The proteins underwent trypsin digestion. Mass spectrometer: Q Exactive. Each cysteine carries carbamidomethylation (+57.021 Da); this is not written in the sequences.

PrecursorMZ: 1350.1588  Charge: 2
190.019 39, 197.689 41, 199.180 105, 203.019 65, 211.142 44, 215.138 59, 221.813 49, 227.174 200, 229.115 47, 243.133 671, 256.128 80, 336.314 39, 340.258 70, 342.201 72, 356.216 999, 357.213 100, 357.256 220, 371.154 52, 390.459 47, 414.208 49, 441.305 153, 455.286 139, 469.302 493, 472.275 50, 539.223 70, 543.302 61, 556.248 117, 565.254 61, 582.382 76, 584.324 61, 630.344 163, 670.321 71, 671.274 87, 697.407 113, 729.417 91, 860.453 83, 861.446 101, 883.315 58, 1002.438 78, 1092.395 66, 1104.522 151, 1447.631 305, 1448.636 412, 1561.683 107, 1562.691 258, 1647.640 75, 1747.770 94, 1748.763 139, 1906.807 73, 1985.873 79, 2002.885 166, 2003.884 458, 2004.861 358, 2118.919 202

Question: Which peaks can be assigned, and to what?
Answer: 199.180 [LL-CO internal]; 211.142 [PI internal]; 215.138 [a2+]; 227.174 [LL internal]; 243.133 [b2+]; 256.128 [PGT internal]; 340.258 [LLI internal]; 342.201 [LID internal]; 356.216 [b3+]; 371.154 [DPGT internal]; 441.305 [a4+]; 455.286 [LLID internal]; 469.302 [b4+]; 472.275 [y4+]; 556.248 [PGTWN internal]; 582.382 [b5+]; 630.344 [y6+]; 697.407 [b6+]; 729.417 [y7+]; 860.453 [y8+]; 1104.522 [y10+]; 1447.631 [y13+]; 1448.636 [y13+ isotope]; 1561.683 [y14+]; 1747.770 [y15+]; 1748.763 [y15+ isotope]; 1985.873 [y18-NH3+]; 2002.885 [y18+]

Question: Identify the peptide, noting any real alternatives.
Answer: IELLIDPGTWNPMDEDMVSADPIK
Confidence: 90%

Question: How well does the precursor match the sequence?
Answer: Against the calculated m/z of 1350.1508, the error is +5.9 ppm.